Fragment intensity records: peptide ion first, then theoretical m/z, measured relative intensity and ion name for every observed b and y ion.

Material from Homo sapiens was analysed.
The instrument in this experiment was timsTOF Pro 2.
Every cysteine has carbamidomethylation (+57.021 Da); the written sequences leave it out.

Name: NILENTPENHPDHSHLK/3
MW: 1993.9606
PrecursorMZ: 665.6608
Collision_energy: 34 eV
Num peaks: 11
228.134 36 b_2
341.218 40 b_3
484.288 58 y_4
621.347 43 y_5
655.815 62 y_11(2+)
706.339 95 y_12(2+)
736.374 43 y_6
763.361 57 y_13(2+)
827.882 72 y_14(2+)
833.426 61 y_7
884.424 100 y_15(2+)

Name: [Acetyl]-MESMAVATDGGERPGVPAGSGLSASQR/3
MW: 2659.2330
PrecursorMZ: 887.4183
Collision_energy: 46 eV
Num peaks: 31
303.101 38 b_2
390.133 100 b_3
515.767 51 y_11(2+)
521.173 45 b_4
548.279 19 y_5
592.211 58 b_5
642.339 27 y_14(2+)
661.363 35 y_6
691.279 44 b_6
718.384 29 y_7
720.389 45 y_15(2+)
762.316 25 b_7
805.416 28 y_8
813.421 5 y_17(2+)
815.864 44 b_16(2+)
841.932 41 y_18(2+)
862.438 40 y_9
899.446 36 y_19(2+)
933.475 36 y_10
949.969 63 y_20(2+)
978.391 33 b_9
985.488 72 y_21(2+)
1030.528 37 y_11
1035.022 67 y_22(2+)
1070.541 29 y_23(2+)
1129.596 26 y_12
1136.061 34 y_24(2+)
1244.098 18 y_26(2+)
1283.670 28 y_14
1377.577 12 b_13
1630.720 6 b_16

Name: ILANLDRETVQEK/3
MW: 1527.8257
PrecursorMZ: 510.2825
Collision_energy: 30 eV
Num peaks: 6
404.214 59 y_3
604.330 83 y_5
616.318 66 y_10(2+)
651.836 100 y_11(2+)
708.378 73 y_12(2+)
1004.501 66 y_8

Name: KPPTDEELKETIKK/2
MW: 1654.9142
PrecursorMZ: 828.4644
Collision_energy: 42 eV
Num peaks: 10
275.208 70 y_2
489.340 76 y_4
539.282 100 b_5
618.382 84 y_5
910.452 42 b_8
1038.547 95 b_9
1167.589 46 b_10
1268.637 70 b_11
1381.721 27 b_12
1430.774 78 y_12

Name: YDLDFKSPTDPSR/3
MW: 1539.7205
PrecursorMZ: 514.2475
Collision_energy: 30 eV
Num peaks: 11
359.204 100 y_3
444.233 89 y_8(2+)
474.231 44 y_4
517.767 95 y_9(2+)
575.278 69 y_5
575.280 16 y_10(2+)
672.331 89 y_6
689.336 94 y_12(2+)
759.363 62 y_7
869.404 48 b_7
887.458 56 y_8